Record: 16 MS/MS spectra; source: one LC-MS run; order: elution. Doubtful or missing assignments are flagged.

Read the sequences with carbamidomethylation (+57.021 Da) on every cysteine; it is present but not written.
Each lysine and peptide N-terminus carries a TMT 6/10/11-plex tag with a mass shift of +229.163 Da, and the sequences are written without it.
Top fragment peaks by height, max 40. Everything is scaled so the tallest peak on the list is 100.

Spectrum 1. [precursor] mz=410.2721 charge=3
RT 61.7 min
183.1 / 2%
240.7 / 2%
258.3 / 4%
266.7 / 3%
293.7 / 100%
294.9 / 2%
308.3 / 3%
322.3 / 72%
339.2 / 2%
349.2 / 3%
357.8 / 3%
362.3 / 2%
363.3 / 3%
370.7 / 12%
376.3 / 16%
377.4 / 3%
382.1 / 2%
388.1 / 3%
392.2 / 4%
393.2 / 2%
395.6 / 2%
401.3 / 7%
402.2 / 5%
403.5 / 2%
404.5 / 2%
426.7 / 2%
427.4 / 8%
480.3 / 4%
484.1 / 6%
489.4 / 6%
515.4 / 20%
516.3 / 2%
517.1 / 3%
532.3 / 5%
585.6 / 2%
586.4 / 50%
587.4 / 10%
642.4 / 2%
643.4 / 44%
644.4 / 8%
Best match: TALQPLK [firm, 99%]
Mods: only the fixed ones
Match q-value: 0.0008
Source protein: CD276 antigen (CD276, Q5ZPR3)
Marked peaks: 376.3 is y1; 489.4 is y2; 586.4 is y3; 293.7 is y3^2+; 357.8 is y4^2+; 515.4 is b3; 643.4 is b4; 322.3 is b4^2+; 370.7 is b5^2+; 427.4 is b6^2+; 377.4 is y1 isotope; 516.3 is b3 isotope; 587.4 is y3 isotope; 644.4 is b4 isotope

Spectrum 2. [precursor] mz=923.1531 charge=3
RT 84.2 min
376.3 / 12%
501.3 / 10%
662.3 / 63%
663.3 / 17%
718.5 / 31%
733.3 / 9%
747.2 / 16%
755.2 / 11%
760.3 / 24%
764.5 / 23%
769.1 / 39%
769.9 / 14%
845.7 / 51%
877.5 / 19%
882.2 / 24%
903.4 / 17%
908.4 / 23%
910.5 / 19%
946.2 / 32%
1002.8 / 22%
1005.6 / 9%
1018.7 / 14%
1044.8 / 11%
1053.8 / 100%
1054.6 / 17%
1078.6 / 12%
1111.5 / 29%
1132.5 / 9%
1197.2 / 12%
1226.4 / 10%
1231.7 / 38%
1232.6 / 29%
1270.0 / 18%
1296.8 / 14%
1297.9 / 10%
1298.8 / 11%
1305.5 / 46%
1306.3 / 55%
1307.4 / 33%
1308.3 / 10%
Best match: SMVDASEEKTPEQIMQEK [firm, 99%]
Mods: only the fixed ones
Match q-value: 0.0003
Source protein: Centromere protein H (CENPH, Q9H3R5)
Marked peaks: 376.3 is y1; 764.5 is y4; 877.5 is y5; 1005.6 is y6; 1231.7 is y8; 845.7 is y10^2+; 910.5 is y11^2+; 1053.8 is y14^2+; 1111.5 is y15^2+; 1226.4 is y17^2+; 662.3 is b4; 733.3 is b5; 1078.6 is b8; 718.5 is b9^2+; 769.1 is b10^2+; 882.2 is b12^2+; 946.2 is b13^2+; 1002.8 is b14^2+; 1132.5 is b16^2+; 1044.8 is y14-18^2+; 663.3 is b4 isotope; 1232.6 is y8 isotope

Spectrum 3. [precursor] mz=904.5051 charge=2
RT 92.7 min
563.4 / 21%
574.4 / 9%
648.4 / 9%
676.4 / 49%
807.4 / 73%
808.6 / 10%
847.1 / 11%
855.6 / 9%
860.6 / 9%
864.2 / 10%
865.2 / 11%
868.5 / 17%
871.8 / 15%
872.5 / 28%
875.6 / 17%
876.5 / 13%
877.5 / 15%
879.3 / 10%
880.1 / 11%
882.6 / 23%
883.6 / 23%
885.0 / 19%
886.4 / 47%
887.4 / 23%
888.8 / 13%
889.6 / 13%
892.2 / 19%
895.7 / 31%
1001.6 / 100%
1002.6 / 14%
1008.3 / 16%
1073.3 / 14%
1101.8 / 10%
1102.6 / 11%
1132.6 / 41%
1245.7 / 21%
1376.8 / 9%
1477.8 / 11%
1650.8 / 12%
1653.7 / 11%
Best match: TTMIMPSALQEK [good, 90%]
Mods: only the fixed ones
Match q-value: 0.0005
Source protein: Rho GTPase-activating protein 29 (ARHGAP29, Q52LW3)
Marked peaks: 1001.6 is y7; 1132.6 is y8; 1245.7 is y9; 1376.8 is y10; 1477.8 is y11; 563.4 is b3; 676.4 is b4; 807.4 is b5; 886.4 is b6-18; 648.4 is a4; 895.7 is precursor-18^2+; 1002.6 is y7 isotope

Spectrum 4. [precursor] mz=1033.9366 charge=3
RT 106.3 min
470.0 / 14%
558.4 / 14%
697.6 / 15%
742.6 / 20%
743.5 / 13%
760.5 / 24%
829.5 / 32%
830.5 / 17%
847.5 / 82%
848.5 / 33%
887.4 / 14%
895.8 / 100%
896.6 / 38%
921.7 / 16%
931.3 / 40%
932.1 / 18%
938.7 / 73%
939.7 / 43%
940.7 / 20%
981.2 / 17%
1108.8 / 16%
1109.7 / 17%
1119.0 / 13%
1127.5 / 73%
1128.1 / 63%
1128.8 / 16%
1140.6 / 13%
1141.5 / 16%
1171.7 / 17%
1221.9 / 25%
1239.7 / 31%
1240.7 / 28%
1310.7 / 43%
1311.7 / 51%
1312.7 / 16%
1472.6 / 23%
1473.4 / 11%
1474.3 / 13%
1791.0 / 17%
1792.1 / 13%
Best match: SLQTTSPPVVAPGNENGLAVPVPLRK [good, 90%]
Mods: only the fixed ones
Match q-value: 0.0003
Source protein: Serine/threonine-protein kinase 10 (STK10, O94804)
Marked peaks: 742.6 is y4; 938.7 is y6; 470.0 is y6^2+; 1108.8 is y8; 1221.9 is y9; 895.8 is y15^2+; 931.3 is y16^2+; 1127.5 is y20^2+; 558.4 is b3; 760.5 is b5; 847.5 is b6; 1140.6 is b9; 1239.7 is b10; 1310.7 is b11; 921.7 is y6-17; 829.5 is b6-18; 848.5 is b6 isotope; 939.7 is y6 isotope; 1240.7 is b10 isotope

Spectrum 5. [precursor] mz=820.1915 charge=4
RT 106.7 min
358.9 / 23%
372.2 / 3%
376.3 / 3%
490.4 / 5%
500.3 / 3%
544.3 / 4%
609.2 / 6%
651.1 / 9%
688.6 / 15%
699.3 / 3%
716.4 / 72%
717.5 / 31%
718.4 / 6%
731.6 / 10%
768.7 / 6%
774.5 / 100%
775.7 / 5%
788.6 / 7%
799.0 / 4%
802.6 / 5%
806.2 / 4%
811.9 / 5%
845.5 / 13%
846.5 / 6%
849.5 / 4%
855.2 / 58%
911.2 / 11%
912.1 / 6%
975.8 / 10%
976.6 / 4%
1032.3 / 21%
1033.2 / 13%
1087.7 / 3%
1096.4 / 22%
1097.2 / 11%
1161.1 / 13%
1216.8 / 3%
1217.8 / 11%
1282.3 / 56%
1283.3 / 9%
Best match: STVLQSELESCKELQELEPENK [firm, 99%]
Mods: only the fixed ones
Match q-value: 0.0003
Source protein: Geranylgeranyl transferase type-2 subunit alpha (RABGGTA, Q92696)
Marked peaks: 376.3 is y1; 490.4 is y2; 716.4 is y4; 358.9 is y4^2+; 811.9 is y16^3+; 1216.8 is b9; 911.2 is b12^2+; 975.8 is b13^2+; 1032.3 is b14^2+; 699.3 is y4-17; 845.5 is y5 or b6; 1096.4 is b15^2+ or y14^2+; 717.5 is y4 isotope

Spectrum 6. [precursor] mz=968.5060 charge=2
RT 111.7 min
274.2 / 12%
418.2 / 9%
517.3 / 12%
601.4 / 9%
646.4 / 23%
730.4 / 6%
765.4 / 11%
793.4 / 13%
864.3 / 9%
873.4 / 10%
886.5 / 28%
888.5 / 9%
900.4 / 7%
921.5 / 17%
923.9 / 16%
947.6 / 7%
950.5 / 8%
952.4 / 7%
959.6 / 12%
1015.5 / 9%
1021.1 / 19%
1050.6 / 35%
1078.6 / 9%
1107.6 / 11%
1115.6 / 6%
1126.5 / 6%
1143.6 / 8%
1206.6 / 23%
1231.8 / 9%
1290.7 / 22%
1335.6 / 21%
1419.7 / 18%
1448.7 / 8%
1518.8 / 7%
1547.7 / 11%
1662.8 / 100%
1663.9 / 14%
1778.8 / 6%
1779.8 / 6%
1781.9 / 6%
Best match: GMVEFQEGVELVDVR [firm, 99%]
Mods: only the fixed ones
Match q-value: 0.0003
Source protein: Integrin beta-4 (ITGB4, P16144)
Marked peaks: 274.2 is y2; 601.4 is y5; 730.4 is y6; 886.5 is y8; 1015.5 is y9; 1143.6 is y10; 1290.7 is y11; 1419.7 is y12; 1518.8 is y13; 418.2 is b2; 517.3 is b3; 646.4 is b4; 793.4 is b5; 921.5 is b6; 1050.6 is b7; 1107.6 is b8; 1206.6 is b9; 1335.6 is b10; 1448.7 is b11; 1547.7 is b12; 1662.8 is b13; 1126.5 is y10-17; 765.4 is a5; 959.6 is precursor-18^2+; 1663.9 is b13 isotope

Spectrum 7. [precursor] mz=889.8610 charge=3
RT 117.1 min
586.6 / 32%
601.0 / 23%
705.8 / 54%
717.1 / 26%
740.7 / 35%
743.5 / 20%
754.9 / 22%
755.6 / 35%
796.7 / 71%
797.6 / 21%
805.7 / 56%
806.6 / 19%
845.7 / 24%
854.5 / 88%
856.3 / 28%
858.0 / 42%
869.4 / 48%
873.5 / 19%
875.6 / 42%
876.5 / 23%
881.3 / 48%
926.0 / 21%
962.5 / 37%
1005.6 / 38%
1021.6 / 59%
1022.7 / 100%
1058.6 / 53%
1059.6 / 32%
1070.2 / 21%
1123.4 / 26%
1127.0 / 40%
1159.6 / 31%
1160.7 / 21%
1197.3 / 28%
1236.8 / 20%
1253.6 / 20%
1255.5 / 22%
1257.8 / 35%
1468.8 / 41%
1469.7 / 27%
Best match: GELESPKPLVTPGSTLTLLTR [firm, 99%]
Mods: only the fixed ones
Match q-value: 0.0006
Source protein: Homeobox protein TGIF2 (TGIF2, Q9GZN2)
Marked peaks: 1058.6 is y10; 1159.6 is y11; 1468.8 is y14; 962.5 is y16^2+; 1005.6 is y17^2+; 1070.2 is y18^2+; 1127.0 is y19^2+; 705.8 is b9^2+; 754.9 is b10^2+; 805.7 is b11^2+; 854.5 is b12^2+; 926.0 is b14^2+; 873.5 is b13-18^2+; 1059.6 is y10 isotope; 1160.7 is y11 isotope; 1469.7 is y14 isotope

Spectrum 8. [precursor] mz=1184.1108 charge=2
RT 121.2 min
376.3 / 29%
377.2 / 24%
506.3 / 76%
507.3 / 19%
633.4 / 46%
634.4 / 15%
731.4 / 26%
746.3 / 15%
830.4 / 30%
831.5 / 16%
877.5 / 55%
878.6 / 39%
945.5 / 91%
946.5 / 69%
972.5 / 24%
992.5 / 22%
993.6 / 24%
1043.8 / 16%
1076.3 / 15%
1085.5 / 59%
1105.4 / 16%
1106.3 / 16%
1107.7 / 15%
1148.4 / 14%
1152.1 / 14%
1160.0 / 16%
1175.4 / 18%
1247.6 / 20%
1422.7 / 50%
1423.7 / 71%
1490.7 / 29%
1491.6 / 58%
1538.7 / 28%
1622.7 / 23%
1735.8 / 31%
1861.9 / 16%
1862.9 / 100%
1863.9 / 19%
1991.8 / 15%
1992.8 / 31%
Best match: FEPQVDTEAEDMISAVK [firm, 99%]
Mods: only the fixed ones
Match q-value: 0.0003
Source protein: Tyrosine-protein kinase BAZ1B (BAZ1B, Q9UIG0)
Marked peaks: 376.3 is y1; 633.4 is y4; 877.5 is y6; 992.5 is y7; 1422.7 is y11; 1861.9 is y15; 377.2 is b1; 506.3 is b2; 731.4 is b4; 830.4 is b5; 945.5 is b6; 1490.7 is b11; 507.3 is b2 isotope; 634.4 is y4 isotope; 831.5 is b5 isotope; 878.6 is y6 isotope; 946.5 is b6 isotope

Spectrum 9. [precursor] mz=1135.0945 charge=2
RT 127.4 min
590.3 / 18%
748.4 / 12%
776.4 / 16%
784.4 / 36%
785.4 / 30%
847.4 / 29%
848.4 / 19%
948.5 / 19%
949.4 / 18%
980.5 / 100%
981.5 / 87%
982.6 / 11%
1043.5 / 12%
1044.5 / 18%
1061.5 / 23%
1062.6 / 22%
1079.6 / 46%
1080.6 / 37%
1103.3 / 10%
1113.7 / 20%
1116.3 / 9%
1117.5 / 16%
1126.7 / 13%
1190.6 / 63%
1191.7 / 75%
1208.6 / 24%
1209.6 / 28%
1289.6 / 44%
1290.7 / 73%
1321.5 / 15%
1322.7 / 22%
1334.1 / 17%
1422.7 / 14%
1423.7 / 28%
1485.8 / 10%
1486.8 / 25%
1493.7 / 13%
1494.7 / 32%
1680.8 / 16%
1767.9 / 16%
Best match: SWSWATLEVPVPTGQPER [good, 90%]
Mods: only the fixed ones
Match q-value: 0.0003
Source protein: Phosphatidate phosphatase LPIN3 (LPIN3, Q9BQK8)
Marked peaks: 784.4 is y7; 980.5 is y9; 1079.6 is y10; 1208.6 is y11; 1422.7 is y13; 1493.7 is y14; 590.3 is b3; 776.4 is b4; 847.4 is b5; 948.5 is b6; 1061.5 is b7; 1190.6 is b8; 1289.6 is b9; 1485.8 is b11; 1043.5 is b7-18; 1044.5 is b7-17; 748.4 is a4; 848.4 is b5 isotope; 1080.6 is y10 isotope

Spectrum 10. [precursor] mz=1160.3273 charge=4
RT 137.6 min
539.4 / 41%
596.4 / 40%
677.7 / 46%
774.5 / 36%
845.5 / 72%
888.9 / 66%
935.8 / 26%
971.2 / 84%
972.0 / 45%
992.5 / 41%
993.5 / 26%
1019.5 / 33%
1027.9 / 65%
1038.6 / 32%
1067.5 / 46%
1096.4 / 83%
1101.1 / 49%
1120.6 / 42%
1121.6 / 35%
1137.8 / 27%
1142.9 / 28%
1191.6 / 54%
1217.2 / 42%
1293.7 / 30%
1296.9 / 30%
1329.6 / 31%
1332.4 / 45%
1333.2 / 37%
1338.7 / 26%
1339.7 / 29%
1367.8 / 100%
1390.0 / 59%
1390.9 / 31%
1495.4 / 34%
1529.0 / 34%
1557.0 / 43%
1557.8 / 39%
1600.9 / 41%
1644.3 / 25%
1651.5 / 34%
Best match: ELSTNAFQAFTSGNYDACLQHLACLQDINKDDYK [firm, 99%]
Mods: only the fixed ones
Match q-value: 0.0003
Source protein: CCR4-NOT transcription complex subunit 10 (CNOT10, Q9H9A5)
Marked peaks: 539.4 is y2; 935.8 is y11^2+; 971.2 is y12^2+; 1296.9 is y17^2+; 1332.4 is y18^2+; 1019.5 is y21^3+; 1557.0 is y22^2+; 1038.6 is y22^3+; 1067.5 is y23^3+; 1101.1 is y24^3+; 774.5 is b5; 845.5 is b6; 992.5 is b7; 1120.6 is b8; 1191.6 is b9; 1338.7 is b10; 1390.0 is y19^2+ or y32^3+; 993.5 is b7 isotope; 1121.6 is b8 isotope

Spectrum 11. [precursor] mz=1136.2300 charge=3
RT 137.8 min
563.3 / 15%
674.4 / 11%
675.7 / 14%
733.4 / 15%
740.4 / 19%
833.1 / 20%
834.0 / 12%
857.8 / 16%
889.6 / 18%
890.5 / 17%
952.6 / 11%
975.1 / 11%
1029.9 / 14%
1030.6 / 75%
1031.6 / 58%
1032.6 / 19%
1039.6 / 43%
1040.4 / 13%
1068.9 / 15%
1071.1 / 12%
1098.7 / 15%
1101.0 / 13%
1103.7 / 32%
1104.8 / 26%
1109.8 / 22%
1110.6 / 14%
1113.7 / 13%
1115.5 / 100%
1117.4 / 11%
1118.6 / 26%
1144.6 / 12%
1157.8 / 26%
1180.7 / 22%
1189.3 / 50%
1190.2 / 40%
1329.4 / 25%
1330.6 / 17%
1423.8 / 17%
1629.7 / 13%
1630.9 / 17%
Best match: TTLAYGDM[Oxidation]NHEWIGNEWLPSLGLPQYR [good, 90%]
Mods: oxidation on M8
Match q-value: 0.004
Source protein: Liprin-alpha-1 (PPFIA1, Q13136)
Marked peaks: 563.3 is y4; 733.4 is y6; 1030.6 is y9; 1629.7 is y14; 1029.9 is y17^2+; 675.7 is b10^2+; 833.1 is b12^2+; 889.6 is b13^2+; 975.1 is b15^2+; 1039.6 is b16^2+; 1189.3 is b18^2+; 1031.6 is y9 isotope

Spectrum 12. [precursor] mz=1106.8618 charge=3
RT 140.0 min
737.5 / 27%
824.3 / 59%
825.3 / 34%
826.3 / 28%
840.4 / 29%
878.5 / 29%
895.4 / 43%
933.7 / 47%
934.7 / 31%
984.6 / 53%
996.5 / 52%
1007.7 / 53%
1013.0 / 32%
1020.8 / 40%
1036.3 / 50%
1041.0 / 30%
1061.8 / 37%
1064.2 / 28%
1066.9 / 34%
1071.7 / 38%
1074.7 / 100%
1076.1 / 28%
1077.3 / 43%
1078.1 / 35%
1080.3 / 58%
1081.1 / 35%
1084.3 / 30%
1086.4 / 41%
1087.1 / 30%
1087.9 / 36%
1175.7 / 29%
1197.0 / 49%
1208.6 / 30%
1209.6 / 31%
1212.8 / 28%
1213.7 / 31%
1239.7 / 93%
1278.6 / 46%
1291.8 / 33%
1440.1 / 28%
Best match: DVSSFLETTADVEEITGEGLTASGSGDVM[Oxidation]R [tentative, 60%]
Marked peaks: 737.5 is y7; 824.3 is y8; 895.4 is y9; 996.5 is y10; 878.5 is b6; 1007.7 is b7; 1209.6 is b9; 933.7 is b15^2+; 1013.0 is b17^2+; 1077.3 is b18^2+; 1212.8 is b21^2+; 1291.8 is b23^2+; 825.3 is y8 isotope

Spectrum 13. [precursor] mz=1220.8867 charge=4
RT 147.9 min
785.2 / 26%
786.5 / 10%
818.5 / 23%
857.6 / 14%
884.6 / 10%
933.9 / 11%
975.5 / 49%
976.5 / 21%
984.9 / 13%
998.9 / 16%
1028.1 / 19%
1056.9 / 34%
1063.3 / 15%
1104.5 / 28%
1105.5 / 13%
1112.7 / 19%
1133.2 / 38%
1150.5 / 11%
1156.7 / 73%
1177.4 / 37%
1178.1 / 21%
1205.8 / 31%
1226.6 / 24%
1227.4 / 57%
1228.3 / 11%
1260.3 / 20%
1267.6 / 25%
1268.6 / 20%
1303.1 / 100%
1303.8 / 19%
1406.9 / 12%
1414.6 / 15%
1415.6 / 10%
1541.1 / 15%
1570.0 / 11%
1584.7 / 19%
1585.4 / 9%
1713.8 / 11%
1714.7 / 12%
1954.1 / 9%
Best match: KPRPVSLFSTPVVEEVEVPSSLDESPMAFYEPTLDCTLR [good, 90%]
Mods: only the fixed ones
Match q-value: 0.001
Source protein: General transcription factor 3C polypeptide 1 (GTF3C1, Q12789)
Marked peaks: 975.5 is y8; 1104.5 is y9; 1267.6 is y10; 1414.6 is y11; 1713.8 is y14; 857.6 is y14^2+; 786.5 is b10^2+; 884.6 is b12^2+; 933.9 is b13^2+; 998.9 is b14^2+; 1063.3 is b15^2+; 1112.7 is b16^2+; 1177.4 is b17^2+; 1226.6 is b18^2+; 984.9 is b23^3+; 1541.1 is b24^2+; 1584.7 is b25^2+; 1056.9 is b25^3+; 1156.7 is b28^3+; 1303.1 is b31^3+; 1205.8 is b29^3+ or y21-18^2+; 976.5 is y8 isotope; 1105.5 is y9 isotope; 1268.6 is y10 isotope; 1415.6 is y11 isotope; 1714.7 is y14 isotope

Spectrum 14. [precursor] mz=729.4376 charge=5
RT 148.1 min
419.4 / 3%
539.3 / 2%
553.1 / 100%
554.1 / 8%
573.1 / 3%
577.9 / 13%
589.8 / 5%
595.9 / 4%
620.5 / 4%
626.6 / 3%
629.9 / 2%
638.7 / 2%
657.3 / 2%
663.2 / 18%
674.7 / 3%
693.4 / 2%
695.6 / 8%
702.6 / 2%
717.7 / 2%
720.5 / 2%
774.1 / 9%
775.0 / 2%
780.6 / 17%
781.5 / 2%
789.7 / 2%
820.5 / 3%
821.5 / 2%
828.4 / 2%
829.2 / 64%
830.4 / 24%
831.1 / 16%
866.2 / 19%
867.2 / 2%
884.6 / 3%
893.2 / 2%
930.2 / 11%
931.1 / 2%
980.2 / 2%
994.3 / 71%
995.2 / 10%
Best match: VLLFSLPHPEALLAQQPPDAVKPAIYK [firm, 99%]
Mods: only the fixed ones
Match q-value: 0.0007
Source protein: General transcription factor 3C polypeptide 2 (GTF3C2, Q8WUA4)
Marked peaks: 539.3 is y2; 820.5 is y5; 780.6 is y10^2+; 829.2 is y11^2+; 893.2 is y12^2+; 774.1 is b12^2+; 866.2 is b14^2+; 930.2 is b15^2+; 994.3 is b16^2+; 884.6 is b6-18; 821.5 is y5 isotope

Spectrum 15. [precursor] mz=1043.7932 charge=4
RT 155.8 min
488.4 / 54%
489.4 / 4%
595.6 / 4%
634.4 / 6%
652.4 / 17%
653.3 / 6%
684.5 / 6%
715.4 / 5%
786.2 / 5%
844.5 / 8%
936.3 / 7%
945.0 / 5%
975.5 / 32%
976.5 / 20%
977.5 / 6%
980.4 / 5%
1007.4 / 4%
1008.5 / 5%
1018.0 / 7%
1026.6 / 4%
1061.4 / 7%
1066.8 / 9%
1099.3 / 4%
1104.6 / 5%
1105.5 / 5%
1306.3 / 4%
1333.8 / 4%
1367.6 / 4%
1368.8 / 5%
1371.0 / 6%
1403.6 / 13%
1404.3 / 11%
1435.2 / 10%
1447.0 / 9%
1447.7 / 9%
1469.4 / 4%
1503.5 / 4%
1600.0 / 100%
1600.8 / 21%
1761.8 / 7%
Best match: YQLPIYCLSPPVNLLLEHTEEESLEPPEPPPSVR [good, 90%]
Mods: only the fixed ones
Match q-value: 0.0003
Source protein: Ubiquitin domain-containing protein 1 (UBTD1, Q9HAC8)
Marked peaks: 652.4 is y6; 975.5 is y9; 488.4 is y9^2+; 1104.6 is y10; 1403.6 is y25^2+; 1447.0 is y26^2+; 1503.5 is y27^2+; 844.5 is b5; 1007.4 is b6; 1367.6 is b9; 1447.7 is b10-17; 1469.4 is b23-18^2+; 653.3 is y6 isotope; 976.5 is y9 isotope

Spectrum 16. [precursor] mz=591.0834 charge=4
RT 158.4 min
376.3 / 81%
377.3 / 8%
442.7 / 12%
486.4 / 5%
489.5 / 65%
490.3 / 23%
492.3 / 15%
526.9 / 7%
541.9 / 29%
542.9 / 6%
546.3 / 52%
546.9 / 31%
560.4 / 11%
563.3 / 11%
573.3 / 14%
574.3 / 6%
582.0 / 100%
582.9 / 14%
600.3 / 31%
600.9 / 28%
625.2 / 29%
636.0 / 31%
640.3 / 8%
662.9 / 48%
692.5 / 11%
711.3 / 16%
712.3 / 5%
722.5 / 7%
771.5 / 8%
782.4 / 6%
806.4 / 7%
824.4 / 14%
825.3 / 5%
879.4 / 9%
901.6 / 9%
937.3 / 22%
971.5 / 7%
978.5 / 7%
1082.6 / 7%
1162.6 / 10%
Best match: EMIFEVLAPLAENDAIK [firm, 99%]
Mods: only the fixed ones
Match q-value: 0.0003
Source protein: Rap1 GTPase-GDP dissociation stimulator 1 (RAP1GDS1, P52306)
Marked peaks: 376.3 is y1; 489.5 is y2; 560.4 is y3; 600.3 is y9^2+; 636.0 is y10^2+; 692.5 is y11^2+; 806.4 is y13^2+; 879.4 is b5; 978.5 is b6; 546.3 is b7^2+; 1162.6 is b8; 582.0 is b8^2+; 901.6 is b14^2+; 937.3 is b15^2+; 771.5 is y5-18; 971.5 is y7-18; 573.3 is b8-18^2+ or b8-17^2+; 377.3 is y1 isotope

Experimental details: Material from Homo sapiens was analysed. Experimental condition: fraction: 18. Protein digestion was performed with trypsin. Mass spectrometer Orbitrap Fusion Lumos, fragmentation CID. Expect fragment mass errors of up to 0.5 m/z.